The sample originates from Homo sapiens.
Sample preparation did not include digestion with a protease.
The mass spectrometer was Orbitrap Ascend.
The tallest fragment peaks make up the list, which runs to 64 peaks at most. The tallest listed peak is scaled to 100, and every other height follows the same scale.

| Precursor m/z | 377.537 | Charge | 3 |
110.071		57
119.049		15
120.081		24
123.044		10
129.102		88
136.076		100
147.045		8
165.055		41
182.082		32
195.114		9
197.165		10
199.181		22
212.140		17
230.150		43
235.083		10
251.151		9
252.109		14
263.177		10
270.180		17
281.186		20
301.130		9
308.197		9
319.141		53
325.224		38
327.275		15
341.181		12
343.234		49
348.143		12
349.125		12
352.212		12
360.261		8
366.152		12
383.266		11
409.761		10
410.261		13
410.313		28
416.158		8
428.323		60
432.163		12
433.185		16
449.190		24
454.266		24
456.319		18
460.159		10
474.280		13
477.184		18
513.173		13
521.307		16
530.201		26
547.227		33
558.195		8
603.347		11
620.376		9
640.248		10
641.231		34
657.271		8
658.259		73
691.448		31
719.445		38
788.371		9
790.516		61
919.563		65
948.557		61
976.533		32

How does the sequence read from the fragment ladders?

Given a precursor m/z of 377.537 and a charge of 3+, the neutral mass equals 1129.589 Da.

For the y series, read from the C-terminus and start from water plus a proton (19.018):
y1 182.082: +163.064 = Y
y2 319.141: +137.059 = H
y3 433.185: +114.044 = N
y4 547.227: +114.042 = N
y6 788.371: +241.144 = a gap that fits L/I + Q (order open)
MH+ exceeds the last y ion by 342.23, corresponding to a gap, not read here

b series, N-terminal end first, starting from the mass of a proton (1.007):
b2 230.150: +229.143 = a gap that fits K + T (order open)
b3 343.234: +113.084 = L/I
b4 456.319: +113.085 = L/I

The complement of y 547.227 lies 128.06 from b 456.319: Q

The steps fix [229.143]LLQNNHY, where a mass stands for residues that they leave open. L is written for L/I.

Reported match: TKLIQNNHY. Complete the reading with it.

Gap 229.143 -> TK (229.143)
Calculated mass 1129.588 Da; observed 1129.589 Da.

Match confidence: 99%
Fragment assignments: imm H 110.071, imm Y 136.076, y1 182.082, b2-H2O 212.140, b2 230.150, y2-H2O 301.130, y2 319.141, b3-H2O 325.224, b3 343.234, internal NNH 366.152, y3-NH3 416.158, a4 428.323, y3 433.185, b4 456.319, y4-NH3 530.201, y4 547.227, y5-NH3 658.259, y6 788.371